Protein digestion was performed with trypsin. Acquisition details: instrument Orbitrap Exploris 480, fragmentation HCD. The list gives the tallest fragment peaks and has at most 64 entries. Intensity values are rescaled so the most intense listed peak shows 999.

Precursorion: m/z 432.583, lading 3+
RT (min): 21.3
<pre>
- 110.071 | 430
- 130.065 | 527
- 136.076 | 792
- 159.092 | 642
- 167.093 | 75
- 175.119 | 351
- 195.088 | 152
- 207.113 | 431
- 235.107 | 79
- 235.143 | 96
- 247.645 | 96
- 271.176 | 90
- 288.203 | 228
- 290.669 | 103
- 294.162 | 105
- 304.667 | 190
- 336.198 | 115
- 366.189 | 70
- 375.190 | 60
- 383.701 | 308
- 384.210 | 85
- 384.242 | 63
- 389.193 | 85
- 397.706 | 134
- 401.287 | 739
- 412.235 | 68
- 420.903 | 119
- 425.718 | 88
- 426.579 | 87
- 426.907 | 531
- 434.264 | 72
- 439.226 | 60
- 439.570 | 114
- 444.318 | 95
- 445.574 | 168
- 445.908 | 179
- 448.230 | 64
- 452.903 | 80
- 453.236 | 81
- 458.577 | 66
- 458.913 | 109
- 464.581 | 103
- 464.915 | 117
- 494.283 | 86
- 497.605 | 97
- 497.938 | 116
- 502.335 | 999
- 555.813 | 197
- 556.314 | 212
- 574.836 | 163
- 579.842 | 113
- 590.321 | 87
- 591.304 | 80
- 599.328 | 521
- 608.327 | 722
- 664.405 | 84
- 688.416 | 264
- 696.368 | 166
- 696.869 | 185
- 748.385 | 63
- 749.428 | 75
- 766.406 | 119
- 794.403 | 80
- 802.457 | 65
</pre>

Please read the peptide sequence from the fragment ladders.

A precursor at m/z 432.583 with charge 3+ means a neutral mass of 1294.727 Da.

Here is the y series, read from the C-terminus and starting from water plus a proton (19.018):
y1 175.119: +156.101 = R
y2 288.203: +113.084 = L/I
y3 401.287: +113.084 = L/I
y4 502.335: +101.048 = T
y5 688.416: +186.081 = W
y6 802.457: +114.041 = N
Remainder from the last y ion to MH+: 493.28 = a gap that this step does not resolve

b ladder (N-terminus first), start = proton (1.007):
b? 494.283: +493.276 = a gap that this step does not resolve
b? 608.327: +114.044 = N
b? 794.403: +186.076 = W

Combined: [gap 493.276]NWTLLR. These steps give only the mass of each gap. Any L could be I.

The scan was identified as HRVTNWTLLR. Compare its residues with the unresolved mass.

493.276: HRVT, 493.276 by calculation
Its calculated mass is 1294.726 Da, and the precursor gives 1294.727.

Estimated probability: 99%
Identified fragments: y4 = 502.335 | y3 = 401.287 | b5 = 608.327 | Imm-W = 159.092 | precursor-NH3³⁺ = 426.907 | Imm-H = 110.071 | y1 = 175.119 | y5 = 688.416 | y2 = 288.203 | b5²⁺ = 304.667 | b6²⁺ = 397.706 | a6 = 766.406 | y5-NH3²⁺ = 336.198 | y9²⁺ = 579.842 | b4²⁺ = 247.645 | y2-NH3 = 271.176 | precursor-H2O³⁺ = 426.579 | b5-H2O = 590.321 | b4 = 494.283 | b6-NH3²⁺ = 389.193 | b5-NH3 = 591.304 | b6 = 794.403 | y6 = 802.457 | b7²⁺ = 448.230 | b7-H2O²⁺ = 439.226